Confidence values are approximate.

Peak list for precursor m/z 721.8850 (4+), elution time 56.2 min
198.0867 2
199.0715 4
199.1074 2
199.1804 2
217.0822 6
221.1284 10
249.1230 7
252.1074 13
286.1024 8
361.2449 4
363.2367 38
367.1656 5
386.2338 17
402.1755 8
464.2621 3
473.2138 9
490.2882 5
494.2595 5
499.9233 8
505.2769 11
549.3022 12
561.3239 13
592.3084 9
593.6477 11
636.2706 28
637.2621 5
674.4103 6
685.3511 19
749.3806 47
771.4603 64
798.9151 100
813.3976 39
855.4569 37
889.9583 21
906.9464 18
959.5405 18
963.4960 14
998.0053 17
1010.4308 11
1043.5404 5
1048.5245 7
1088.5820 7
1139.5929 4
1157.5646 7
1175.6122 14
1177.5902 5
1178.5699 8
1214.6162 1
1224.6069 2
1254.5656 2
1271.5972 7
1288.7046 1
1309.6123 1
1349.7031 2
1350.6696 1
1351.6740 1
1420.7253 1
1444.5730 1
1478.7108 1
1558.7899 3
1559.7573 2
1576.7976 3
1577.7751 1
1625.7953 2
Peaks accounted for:
199.0715	internal SE-H2O
199.1074	internal TP
217.0822	internal SE
361.2449	y3
386.2338	y7 2+
490.2882	y4
499.9233	b13 3+
561.3239	y5
674.4103	y6
685.3511	b11 2+
749.3806	b13 2+
771.4603	y7
798.9151	b14 2+
855.4569	b15 2+
959.5405	y9
963.4960	b17 2+
998.0053	b18-H2O 2+
1048.5245	b19-H2O 2+
1088.5820	y10
1175.6122	y11
1288.7046	y12
1351.6740	b11-H2O
Peptide call: RVETSQHFRIDGAVISESTPIAETIK - high
Modified residues: none | Elemental formula: C125H206N36O42 | Calculated monoisotopic mass: 2883.5090 Da | Precursor error: +0.6 ppm | Explained intensity: 55% | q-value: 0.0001 | Source protein: Lamina-associated polypeptide 2, isoforms beta/delta/epsilon/gamma (Tmpo, Q61029) | Residues: 260-285 | Residues the ladder does not order: R1-D11, G12-A13, S18-T19, T24-K26

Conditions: The biological material was derived from Mus musculus. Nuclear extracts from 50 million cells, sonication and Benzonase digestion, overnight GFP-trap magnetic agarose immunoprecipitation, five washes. The protease here was trypsin. Measured on Q Exactive HF-X (HCD).